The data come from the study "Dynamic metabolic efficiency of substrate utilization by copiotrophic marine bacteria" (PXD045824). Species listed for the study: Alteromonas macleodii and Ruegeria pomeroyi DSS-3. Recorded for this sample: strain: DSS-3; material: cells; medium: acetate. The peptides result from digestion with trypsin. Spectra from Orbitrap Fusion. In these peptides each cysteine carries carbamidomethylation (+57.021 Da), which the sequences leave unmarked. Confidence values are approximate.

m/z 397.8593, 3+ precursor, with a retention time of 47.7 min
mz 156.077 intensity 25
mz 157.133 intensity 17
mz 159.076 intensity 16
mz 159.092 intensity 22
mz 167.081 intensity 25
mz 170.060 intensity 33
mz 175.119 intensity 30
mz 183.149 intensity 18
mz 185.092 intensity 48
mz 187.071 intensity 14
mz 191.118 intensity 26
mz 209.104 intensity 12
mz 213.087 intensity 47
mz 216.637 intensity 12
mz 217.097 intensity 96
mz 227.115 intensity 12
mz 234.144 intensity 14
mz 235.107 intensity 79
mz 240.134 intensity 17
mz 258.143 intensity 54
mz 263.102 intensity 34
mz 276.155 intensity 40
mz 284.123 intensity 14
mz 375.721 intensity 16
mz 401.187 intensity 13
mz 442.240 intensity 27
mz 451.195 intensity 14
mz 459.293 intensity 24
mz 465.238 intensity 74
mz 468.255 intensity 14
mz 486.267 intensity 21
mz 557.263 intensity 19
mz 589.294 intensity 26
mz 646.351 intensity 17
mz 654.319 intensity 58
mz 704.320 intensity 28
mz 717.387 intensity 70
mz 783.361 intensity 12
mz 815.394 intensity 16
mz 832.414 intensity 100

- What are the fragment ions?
  y7+ at 832.414, a2+ at 235.107, y8++ at 465.238, y6+ at 717.387, int(PDAVRD) at 654.319, y2-H2O+ at 258.143, y2+ at 276.155, b2+ at 263.102, int(DAVR) at 442.240, y5+ at 646.351, y7-NH3+ at 815.394, int(PDA) at 284.123

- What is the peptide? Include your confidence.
  1. FDPDAVRDEK: almost certain, 99%

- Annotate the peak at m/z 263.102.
  m/z: 263.102 | Ion: b2+ | Description: the first 2 residues (FD), charge 1+

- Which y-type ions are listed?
  y2, y5, y6, y7 and y8.

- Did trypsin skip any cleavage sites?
  The chain stayed uncut after R7, which makes 1.

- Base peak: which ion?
  You are looking at y7+ at m/z 832.414, which corresponds to the last 7 residues (DAVRDEK), charge 1+.